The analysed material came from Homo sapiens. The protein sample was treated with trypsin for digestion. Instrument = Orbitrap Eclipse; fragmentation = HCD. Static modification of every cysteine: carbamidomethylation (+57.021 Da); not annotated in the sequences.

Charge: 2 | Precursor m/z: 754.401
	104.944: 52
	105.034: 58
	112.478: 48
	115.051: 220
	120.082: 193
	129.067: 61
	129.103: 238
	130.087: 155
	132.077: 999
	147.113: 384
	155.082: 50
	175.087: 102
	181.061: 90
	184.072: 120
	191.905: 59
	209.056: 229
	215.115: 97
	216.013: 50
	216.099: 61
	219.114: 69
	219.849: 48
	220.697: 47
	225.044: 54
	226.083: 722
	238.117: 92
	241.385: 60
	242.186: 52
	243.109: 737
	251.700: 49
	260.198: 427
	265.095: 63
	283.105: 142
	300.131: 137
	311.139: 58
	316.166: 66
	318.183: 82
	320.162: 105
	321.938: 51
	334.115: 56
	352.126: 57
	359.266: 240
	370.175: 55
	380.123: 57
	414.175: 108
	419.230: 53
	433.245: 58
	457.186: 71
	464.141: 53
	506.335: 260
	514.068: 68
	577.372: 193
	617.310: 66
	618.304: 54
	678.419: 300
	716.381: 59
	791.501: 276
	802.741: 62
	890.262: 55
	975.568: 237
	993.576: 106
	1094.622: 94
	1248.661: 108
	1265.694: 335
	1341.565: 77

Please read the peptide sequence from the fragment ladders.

A precursor at m/z 754.401 with charge 2+ means a neutral mass of 1506.787 Da.

y ladder as read from the C-terminus, with water plus a proton (19.018) as the base:
y1 147.113: +128.095 = K
y2 260.198: +113.085 = L/I
y3 359.266: +99.068 = V
y4 506.335: +147.069 = F
y5 577.372: +71.037 = A
y6 678.419: +101.047 = T
y7 791.501: +113.082 = L/I
y? 993.576: +202.075 = maybe A + M, or D + S; order not shown
y? 1094.622: +101.046 = T
y? 1265.694: +171.072 = maybe G + N; order not shown
Remainder from the last y ion to MH+: 242.10 = maybe N + Q; order not shown

b ladder as read from the N-terminus, with a proton (1.007) as the base:
b2 243.109: +242.102 = maybe N + Q; order not shown
b3 300.131: +57.022 = G
b4 414.175: +114.044 = N

Sequence with mass gaps: [242.102 Da]GNT[202.075 Da]LTAFVLK. Mass does not tell L from I, so L stands for either.

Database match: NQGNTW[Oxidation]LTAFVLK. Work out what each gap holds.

NQ weighs 242.102, for the gap of 242.102.
W[Oxidation] weighs 202.074, for the gap of 202.075.
Calculated mass 1506.783 Da; observed 1506.787 Da.

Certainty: fairly confident
Explained peaks: 120.082 imm. F, 129.103 y1-H2O, 130.087 y1-NH3, 147.113 y1, 215.115 a2, 216.099 internal-NT, 219.114 internal-AF, 226.083 b2-NH3, 242.186 y2-H2O, 243.109 b2, 260.198 y2, 283.105 b3-NH3, 300.131 b3, 316.166 internal-W[Oxidation]L, 318.183 internal-AFV, 320.162 internal-TAF, 359.266 y3, 414.175 b4, 419.230 internal-TAFV, 433.245 internal-LTAF, 506.335 y4, 577.372 y5, 678.419 y6, 791.501 y7, 975.568 y8-H2O, 993.576 y8, 1094.622 y9, 1248.661 y11-NH3, 1265.694 y11